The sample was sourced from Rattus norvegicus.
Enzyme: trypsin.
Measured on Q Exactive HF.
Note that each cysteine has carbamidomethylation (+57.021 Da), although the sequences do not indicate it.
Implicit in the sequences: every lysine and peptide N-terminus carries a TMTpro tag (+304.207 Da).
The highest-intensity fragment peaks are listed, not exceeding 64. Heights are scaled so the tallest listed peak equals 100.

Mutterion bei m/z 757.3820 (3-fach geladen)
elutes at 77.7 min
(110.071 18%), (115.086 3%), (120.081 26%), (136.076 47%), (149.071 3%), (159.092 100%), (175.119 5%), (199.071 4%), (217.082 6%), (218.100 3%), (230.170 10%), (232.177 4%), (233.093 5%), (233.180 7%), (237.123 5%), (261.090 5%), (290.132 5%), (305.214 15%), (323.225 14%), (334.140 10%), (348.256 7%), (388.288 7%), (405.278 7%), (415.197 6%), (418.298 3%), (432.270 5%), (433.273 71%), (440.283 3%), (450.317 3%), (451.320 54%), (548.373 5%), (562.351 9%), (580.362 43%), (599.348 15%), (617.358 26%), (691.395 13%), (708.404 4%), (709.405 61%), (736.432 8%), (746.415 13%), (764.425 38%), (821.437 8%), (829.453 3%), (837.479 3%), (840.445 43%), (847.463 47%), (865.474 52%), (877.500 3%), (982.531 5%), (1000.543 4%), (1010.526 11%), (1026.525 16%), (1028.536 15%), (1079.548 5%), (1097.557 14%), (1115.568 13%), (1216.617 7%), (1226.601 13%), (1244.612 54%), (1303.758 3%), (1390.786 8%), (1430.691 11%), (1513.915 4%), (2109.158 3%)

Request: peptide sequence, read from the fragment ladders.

Precursor m/z 757.3820, charge 3+, neutral mass 2269.124 Da.

Beginning at water plus a proton (19.018), read the y ions from the C-terminus:
y1 451.320: +432.302 = K(+304.21)
y2 580.362: +129.042 = E
y3 709.405: +129.043 = E
y4 840.445: +131.040 = M
y5 1026.525: +186.080 = W
End of the y ladder to MH+: 1243.61 = a gap (residues unknown)

For the b series, read from the N-terminus and start from a proton (1.007):
b1 433.273: +432.266 = Q with the terminal +304.21
b3 617.358: +184.085 = maybe P + S; order not shown
b4 764.425: +147.067 = F
b5 865.474: +101.049 = T
b6 1028.536: +163.062 = Y
b7 1115.568: +87.032 = S
b8 1244.612: +129.044 = E
b9 1430.691: +186.079 = W

From these steps alone: Q<184.085>FTYSEWMEEK.

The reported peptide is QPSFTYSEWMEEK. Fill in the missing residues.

PS accounts for the 184.085 gap (calc. 184.085).
Total: 2269.122 Da calculated, 2269.124 Da from the precursor.

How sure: 0.99
Fragment ions:
120.081  imm. F
136.076  imm. Y
159.092  imm. W
199.071  int(SE-18)
217.082  int(SE)
233.093  int(ME-28)
261.090  int(ME)
305.214  cleaved tag
405.278  a(1)
433.273  b(1)
451.320  y(1)
562.351  y(2)-18
580.362  y(2)
599.348  b(3)-18
617.358  b(3)
691.395  y(3)-18
709.405  y(3)
736.432  a(4)
746.415  b(4)-18
764.425  b(4)
837.479  a(5)
840.445  y(4)
847.463  b(5)-18
865.474  b(5)
1000.543  a(6)
1010.526  b(6)-18
1026.525  y(5)
1028.536  b(6)
1097.557  b(7)-18
1115.568  b(7)
1216.617  a(8)
1226.601  b(8)-18
1244.612  b(8)
1430.691  b(9)